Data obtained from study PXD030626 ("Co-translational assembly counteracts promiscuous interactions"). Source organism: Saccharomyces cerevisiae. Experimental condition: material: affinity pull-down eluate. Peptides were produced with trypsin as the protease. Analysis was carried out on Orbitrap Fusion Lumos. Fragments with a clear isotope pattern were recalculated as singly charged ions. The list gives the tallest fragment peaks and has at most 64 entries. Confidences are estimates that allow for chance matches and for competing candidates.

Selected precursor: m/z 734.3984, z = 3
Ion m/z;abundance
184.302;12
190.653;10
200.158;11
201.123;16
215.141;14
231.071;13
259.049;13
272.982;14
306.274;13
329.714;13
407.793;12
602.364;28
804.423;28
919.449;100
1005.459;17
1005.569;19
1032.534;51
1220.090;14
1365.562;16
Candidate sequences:
#1 LSVLDLLWTQLDSDSNLIR (prob. 90%)
Elemental formula: C98H161N25O32
Precursor error: -0.3 ppm
Bonds covered: 5 of 18
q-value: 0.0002
Source protein: Protein DOP1 (DOP1, Q03921)
Measured neutral mass: 2200.173 Da
Order not shown by the fragments: L1-S2, V3-Q10, S13-D14, S15-R19
Labelled peaks: 201.123 b2+, 602.364 y5+, 804.423 y7+, 919.449 y8+, 1032.534 y9+